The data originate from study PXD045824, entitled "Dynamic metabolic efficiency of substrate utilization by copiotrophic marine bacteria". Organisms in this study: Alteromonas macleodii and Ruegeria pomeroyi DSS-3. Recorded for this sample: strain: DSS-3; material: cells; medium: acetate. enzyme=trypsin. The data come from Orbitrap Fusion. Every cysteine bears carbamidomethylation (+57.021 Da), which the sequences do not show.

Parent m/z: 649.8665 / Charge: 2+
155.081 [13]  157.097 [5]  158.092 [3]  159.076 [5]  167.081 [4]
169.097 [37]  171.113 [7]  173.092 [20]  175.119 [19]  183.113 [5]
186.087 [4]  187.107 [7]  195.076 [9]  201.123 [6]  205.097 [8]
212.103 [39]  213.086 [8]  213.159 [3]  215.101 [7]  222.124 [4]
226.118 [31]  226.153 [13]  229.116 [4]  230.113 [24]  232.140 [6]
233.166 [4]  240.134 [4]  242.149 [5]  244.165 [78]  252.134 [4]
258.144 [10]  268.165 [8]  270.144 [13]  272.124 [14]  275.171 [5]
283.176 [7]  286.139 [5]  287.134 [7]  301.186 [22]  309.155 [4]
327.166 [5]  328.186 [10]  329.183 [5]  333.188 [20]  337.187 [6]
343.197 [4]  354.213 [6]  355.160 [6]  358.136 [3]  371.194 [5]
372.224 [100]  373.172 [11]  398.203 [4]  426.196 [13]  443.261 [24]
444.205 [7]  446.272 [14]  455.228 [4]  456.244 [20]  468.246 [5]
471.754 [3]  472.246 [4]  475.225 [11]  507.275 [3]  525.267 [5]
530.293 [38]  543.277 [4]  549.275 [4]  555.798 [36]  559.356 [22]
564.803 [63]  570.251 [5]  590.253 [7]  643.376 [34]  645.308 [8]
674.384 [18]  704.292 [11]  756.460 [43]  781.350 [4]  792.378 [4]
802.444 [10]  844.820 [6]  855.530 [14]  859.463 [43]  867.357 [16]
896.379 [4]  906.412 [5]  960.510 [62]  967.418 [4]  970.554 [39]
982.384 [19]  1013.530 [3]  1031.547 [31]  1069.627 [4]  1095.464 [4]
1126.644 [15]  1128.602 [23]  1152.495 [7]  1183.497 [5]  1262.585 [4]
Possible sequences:
#1 ATGVDVLISAPQK (prob. 99%)
Modifications: none | Formula: C57H99N15O19 | Calculated mass: 1297.7242 Da | Error: -4.4 ppm | Cleavages seen: 10 of 12 | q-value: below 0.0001 | Protein: Aminotransferase family protein (SPO1370, Q5LTP3) | Protein positions: 185-197 | Protein's organism: Ruegeria pomeroyi | Residues whose order the peaks leave open: A1-T2, Q12-K13
Marked peaks:
mz,ion
275.171,y2
372.224,y3
443.261,y4
530.293,y5
643.376,y6
756.460,y7
855.530,y8
970.554,y9
1069.627,y10
1126.644,y11
173.092,b2
230.113,b3
329.183,b4
444.205,b5
543.277,b6
258.144,y2-NH3
354.213,y3-H2O
155.081,b2-H2O
212.103,b3-H2O
426.196,b5-H2O
525.267,b6-H2O
301.186,a4
272.124,int(GVD)
328.186,int(DVL)
371.194,int(GVDV)
373.172,int(TGVD)